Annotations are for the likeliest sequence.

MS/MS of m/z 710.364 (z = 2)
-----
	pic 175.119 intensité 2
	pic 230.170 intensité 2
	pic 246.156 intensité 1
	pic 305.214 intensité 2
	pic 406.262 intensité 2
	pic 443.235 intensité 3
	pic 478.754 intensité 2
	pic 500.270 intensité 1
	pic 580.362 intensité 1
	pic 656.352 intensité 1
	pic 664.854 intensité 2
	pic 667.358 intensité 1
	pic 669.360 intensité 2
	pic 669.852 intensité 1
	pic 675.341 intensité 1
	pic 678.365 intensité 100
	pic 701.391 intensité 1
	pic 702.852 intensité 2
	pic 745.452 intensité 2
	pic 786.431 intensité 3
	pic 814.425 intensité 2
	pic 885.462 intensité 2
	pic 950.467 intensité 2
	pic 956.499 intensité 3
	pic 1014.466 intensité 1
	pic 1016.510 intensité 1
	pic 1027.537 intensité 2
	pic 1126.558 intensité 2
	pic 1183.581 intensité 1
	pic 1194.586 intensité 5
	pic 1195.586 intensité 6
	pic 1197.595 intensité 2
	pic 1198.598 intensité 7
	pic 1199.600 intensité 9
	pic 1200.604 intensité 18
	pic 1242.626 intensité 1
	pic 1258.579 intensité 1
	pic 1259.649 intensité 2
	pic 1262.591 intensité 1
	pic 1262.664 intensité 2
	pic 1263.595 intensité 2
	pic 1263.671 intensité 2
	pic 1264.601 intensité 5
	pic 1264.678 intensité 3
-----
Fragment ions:
* 175.12 = y1
* 246.16 = y2
* 305.21 = tag ion
* 406.26 = b1
* 667.36 = b4
* 678.37 = prec-CH4SO++
* 786.43 = a5
* 814.43 = b5
* 885.46 = b6
* 950.47 = y10-CH4SO
* 956.50 = b7
* 1014.47 = y10
* 1027.54 = b8
What it could be:
  [+304.2071]-TSSSFAAAM[+15.9949]AR (confidence 90%)
Modifications: a TMTpro tag on the N-terminus and oxidation on M9 | Molecular formula: C53[13C]7H99N15[15N]2O20S | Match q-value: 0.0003 | Protein's organism: Homo sapiens | Observed mass: 1418.713 Da | Residues the ladder does not order: none

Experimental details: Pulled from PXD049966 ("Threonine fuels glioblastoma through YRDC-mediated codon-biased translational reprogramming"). The material is from Homo sapiens. The sample: strain: GSC456; material: glioblastoma stem cells; health: glioblastoma; fraction: 04. The protease used was trypsin. Spectra were recorded on Orbitrap Fusion Lumos using HCD fragmentation.